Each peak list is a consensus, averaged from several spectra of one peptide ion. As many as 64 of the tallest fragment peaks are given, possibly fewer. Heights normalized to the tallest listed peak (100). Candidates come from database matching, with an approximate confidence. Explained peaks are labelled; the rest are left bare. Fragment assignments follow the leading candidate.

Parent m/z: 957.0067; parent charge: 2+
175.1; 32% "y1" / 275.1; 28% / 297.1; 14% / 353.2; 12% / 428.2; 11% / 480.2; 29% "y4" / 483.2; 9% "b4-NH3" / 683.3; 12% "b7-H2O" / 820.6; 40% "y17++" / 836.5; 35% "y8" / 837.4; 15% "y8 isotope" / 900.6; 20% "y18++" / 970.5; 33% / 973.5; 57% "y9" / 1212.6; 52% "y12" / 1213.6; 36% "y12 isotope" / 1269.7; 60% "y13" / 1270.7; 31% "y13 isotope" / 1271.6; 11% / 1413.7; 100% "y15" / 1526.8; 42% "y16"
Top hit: IC[+57.0215]IIGSGPAAHTAAIYAAR
Conf.: very high
Also possible: none
Modified residues: carbamidomethylation on C2; Formula: C84H137N25O24S; Monoisotopic mass: 1911.9989 Da; Order not fixed by the main ion series: G5-S6, P8-A10, T12-I15, Y16-A18

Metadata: The biological material was derived from Zea mays. Note that fragmentation was by HCD. The fragment scans are low resolution (about ±0.5 m/z).